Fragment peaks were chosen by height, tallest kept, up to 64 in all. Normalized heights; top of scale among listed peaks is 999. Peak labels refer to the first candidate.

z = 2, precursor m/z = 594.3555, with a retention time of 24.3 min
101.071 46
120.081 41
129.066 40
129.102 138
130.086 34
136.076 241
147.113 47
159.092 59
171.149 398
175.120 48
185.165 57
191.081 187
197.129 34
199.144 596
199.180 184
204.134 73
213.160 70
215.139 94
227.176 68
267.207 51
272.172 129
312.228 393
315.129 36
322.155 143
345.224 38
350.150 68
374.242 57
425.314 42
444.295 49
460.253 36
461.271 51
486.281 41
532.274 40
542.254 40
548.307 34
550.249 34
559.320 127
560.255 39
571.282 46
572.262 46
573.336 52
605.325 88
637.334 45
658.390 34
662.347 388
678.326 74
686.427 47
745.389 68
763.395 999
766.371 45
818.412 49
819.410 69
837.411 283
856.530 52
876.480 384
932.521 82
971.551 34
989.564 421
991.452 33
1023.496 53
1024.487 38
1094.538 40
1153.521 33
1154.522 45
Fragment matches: 147.113 is y1; 204.134 is y2; 374.242 is y4; 461.271 is y5; 548.307 is y6; 605.325 is y7; 662.347 is y8; 763.395 is y9; 876.480 is y10; 989.564 is y11; 199.144 is b2; 312.228 is b3; 425.314 is b4; 129.102 is y1-H2O; 130.086 is y1-NH3; 745.389 is y9-H2O; 971.551 is y11-H2O; 486.281 is y11-H2O++; 171.149 is a2; 185.165 is int(VL-CO); 197.129 is int(IT-H2O); 199.180 is int(LI-CO); 213.160 is int(VL); 215.139 is int(IT); 227.176 is int(LI)
What it could be:
1. VVLITGGSSGIGK: high
Modifications: none | Chemical formula: C52H94N14O17 | Monoisotopic mass: 1186.6921 Da | Share of listed intensity explained: 64% | Cleavages seen: 10 of 12 | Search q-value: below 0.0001 | From protein: 3-oxoacyl-(Acyl-carrier-protein) reductase (Celly_2664, F0R9Y6) | Organism: Cellulophaga lytica | Observed mass: 1186.696 Da
Likely co-fragmented peptide: YWAENQTFK/2 at m/z 593.78, with 350.150 is b2; 637.334 is y5; 766.371 is y6; 837.411 is y7; 1023.496 is y8

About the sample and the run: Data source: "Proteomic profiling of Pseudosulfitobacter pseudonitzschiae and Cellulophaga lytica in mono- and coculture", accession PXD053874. The study's record names Cellulophaga lytica and Pseudosulfitobacter pseudonitzschiae. Sample conditions: material: cells from agar colonies; medium: RMAR agar (1.2% agar). Proteins were cut into peptides with trypsin. Mass spectrometer: Orbitrap Exploris 480. Fragmentation method: HCD.